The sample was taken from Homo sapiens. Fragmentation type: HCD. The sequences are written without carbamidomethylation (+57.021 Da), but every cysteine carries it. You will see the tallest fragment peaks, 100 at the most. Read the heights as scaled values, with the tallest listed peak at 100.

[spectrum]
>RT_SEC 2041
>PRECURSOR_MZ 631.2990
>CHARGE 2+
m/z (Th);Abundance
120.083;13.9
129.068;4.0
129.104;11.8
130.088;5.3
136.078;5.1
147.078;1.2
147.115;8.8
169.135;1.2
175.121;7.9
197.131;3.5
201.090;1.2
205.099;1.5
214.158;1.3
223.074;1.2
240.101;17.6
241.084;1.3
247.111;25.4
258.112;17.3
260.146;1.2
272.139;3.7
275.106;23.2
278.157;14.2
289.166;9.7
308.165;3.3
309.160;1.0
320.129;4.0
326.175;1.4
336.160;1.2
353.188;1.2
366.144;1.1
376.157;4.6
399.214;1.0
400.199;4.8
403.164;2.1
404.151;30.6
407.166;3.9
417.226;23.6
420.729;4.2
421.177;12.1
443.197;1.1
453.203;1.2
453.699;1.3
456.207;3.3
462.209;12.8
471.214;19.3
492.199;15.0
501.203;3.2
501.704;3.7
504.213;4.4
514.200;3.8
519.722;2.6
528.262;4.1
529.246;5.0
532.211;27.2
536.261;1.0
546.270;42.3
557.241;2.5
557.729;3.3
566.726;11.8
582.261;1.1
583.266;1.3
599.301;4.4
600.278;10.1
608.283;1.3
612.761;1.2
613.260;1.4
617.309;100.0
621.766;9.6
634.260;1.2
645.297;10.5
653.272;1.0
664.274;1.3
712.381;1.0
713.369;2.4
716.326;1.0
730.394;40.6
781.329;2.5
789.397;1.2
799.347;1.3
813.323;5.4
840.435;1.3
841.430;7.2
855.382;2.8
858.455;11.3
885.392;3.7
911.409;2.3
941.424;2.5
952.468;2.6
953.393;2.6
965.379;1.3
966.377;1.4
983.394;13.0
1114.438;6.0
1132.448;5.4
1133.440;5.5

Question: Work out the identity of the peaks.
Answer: 136.078: imm Y, 175.121: y1, 201.090: int(AE), 240.101: int(EQ-H2O), 247.111: a2, 258.112: int(EQ), 272.139: y2-NH3, 275.106: b2, 289.166: y2, 309.160: y5++, 376.157: a3, 399.214: y3-H2O, 400.199: y3-NH3, 403.164: int(YEQ-H2O), 404.151: b3, 417.226: y3, 420.729: y7-H2O++, 421.177: int(YEQ), 443.197: int(AEQN), 504.213: a4, 514.200: b4-H2O, 528.262: y4-H2O, 529.246: y4-NH3, 532.211: b4, 546.270: y4, 599.301: y5-H2O, 600.278: y5-NH3, 617.309: y5, 645.297: b5, 712.381: y6-H2O, 713.369: y6-NH3, 730.394: y6, 841.430: y7-NH3, 858.455: y7

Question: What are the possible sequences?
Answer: (pyro)-QYEQLAEQNR
ID confidence: 0.99